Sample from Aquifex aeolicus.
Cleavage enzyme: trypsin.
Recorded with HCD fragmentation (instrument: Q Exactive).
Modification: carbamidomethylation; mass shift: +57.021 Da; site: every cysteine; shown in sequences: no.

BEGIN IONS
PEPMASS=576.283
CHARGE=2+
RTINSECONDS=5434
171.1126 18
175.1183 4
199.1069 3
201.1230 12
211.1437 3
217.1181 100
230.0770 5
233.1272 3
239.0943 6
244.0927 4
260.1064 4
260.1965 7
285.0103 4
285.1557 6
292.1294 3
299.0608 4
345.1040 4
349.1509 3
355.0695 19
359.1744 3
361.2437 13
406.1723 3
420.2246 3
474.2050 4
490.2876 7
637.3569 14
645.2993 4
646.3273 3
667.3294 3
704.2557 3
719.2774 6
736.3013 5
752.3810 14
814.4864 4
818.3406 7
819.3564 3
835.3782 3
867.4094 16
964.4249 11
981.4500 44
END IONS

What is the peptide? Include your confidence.
GINDDFETLK - 99%

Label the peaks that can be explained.
171.11 (b2); 260.20 (y2); 285.16 (b3); 345.10 (int. NDD); 361.24 (y3); 490.29 (y4); 637.36 (y5); 752.38 (y6); 867.41 (y7); 964.42 (y8-NH3); 981.45 (y8)

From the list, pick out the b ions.
b2 and b3.

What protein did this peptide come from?
Putative L-lysine 2,3-aminomutase aq_1632 (aq_1632, O67554), residues 245 to 254.

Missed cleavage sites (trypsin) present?
No site was missed.